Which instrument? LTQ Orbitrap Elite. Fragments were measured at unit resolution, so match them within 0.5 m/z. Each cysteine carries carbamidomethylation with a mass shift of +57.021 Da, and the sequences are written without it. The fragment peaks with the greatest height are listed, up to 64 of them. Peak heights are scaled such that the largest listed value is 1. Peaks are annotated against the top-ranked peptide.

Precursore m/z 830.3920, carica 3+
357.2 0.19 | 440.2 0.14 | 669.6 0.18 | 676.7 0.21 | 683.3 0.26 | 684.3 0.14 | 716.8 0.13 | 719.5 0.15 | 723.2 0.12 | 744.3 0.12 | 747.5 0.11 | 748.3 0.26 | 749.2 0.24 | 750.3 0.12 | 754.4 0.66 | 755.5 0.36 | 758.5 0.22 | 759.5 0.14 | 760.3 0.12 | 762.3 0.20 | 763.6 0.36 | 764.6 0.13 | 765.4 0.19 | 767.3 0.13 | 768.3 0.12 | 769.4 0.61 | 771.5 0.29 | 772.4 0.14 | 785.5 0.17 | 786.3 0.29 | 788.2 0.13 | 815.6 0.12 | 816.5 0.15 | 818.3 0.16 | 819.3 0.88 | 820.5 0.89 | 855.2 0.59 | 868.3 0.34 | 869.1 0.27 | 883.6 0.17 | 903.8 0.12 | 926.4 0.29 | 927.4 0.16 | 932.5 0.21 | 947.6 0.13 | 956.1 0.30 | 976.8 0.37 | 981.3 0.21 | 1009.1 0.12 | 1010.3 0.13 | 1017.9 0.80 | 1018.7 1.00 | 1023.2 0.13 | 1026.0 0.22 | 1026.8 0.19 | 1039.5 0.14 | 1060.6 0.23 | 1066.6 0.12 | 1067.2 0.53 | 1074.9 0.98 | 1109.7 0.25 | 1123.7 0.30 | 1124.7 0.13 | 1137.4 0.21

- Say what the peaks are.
  y3 +LPK 357.2
y7 683.3
y8 +A 754.4
y10 +GD 926.4
y11 +L 1039.5
y15++ 769.4
y20++ 976.8
y21++ +V 1026.0
y22++ +S(ph) 1109.7
b16++ 868.3
b17++ +A 903.8
b18++ +G 932.5
b21++ +PGD 1067.2
b22++ +L 1123.7
y22-H3PO4++ 1060.6
b4-H3PO4 440.2
b13-H3PO4++ 676.7
b16-H3PO4++ 819.3
b18-H3PO4++ 883.6
b21-H3PO4++ 1017.9
b13-H2O++ or b22-H3PO4+++ 716.8
y17++ or b17-H3PO4++ 855.2
y7 isotope 684.3
y8 isotope 755.5
y10 isotope 927.4

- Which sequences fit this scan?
  RDS(ph)VGGEGDREVLLGDAGPGDLPK [0.99]

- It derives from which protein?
  Acetyl-coenzyme A transporter 1 (Slc33a1, Q99J27), residues 40 to 63.

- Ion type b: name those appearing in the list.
  b16, b17, b18, b21 and b22.